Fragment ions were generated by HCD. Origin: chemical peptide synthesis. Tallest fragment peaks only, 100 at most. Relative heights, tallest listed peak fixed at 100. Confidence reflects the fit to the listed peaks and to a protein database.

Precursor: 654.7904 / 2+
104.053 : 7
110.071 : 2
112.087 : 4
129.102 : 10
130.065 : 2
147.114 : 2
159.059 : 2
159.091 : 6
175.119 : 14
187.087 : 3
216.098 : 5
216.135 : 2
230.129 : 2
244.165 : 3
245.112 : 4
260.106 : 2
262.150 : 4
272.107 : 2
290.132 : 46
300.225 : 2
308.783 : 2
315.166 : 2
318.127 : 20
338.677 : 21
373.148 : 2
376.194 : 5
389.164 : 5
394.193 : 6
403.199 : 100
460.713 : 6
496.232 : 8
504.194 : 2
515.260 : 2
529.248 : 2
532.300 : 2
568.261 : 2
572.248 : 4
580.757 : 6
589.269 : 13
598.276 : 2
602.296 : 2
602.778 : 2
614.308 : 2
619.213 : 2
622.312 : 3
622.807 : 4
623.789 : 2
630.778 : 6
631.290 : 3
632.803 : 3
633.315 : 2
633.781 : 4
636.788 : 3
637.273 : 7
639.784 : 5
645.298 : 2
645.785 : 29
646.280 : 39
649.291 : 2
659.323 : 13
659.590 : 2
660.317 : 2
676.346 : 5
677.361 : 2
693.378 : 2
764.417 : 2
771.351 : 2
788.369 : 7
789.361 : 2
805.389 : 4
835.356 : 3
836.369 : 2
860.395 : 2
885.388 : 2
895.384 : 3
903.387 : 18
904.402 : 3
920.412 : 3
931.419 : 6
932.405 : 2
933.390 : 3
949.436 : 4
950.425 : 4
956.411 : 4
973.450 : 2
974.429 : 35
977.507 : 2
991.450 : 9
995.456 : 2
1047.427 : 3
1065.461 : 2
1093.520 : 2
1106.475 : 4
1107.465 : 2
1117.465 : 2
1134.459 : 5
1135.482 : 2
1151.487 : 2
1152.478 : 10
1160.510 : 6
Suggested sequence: MWADEGSRNSR
Probability correct: 99%
Mass error: -1.1 ppm
Neutral mass: 1307.566 Da
Residues whose order the peaks leave open: G6-S7
Interpreted peaks:
M immonium	104.053
R-17 immonium	112.087
W immonium	159.091
y1	175.119
y2	262.150
a2	290.132
b2	318.127
y6^2	338.677
internal WAD	373.148
y3	376.194
b3	389.164
y7-18^2	394.193
y7^2	403.199
y8^2	460.713
y9^2	496.232
b4	504.194
y4	532.300
y10-17^2	580.757
y10^2	589.269
y5-17	602.296
prec-18^2	645.785
prec-17^2	646.280
y6-17	659.323
y6	676.346
y7-17	788.369
y7	805.389
y8-17	903.387
y8	920.412
b8	933.390
y9-18	973.450
y9-17	974.429
y9	991.450
b9	1047.427
b10	1134.459
y10-17	1160.510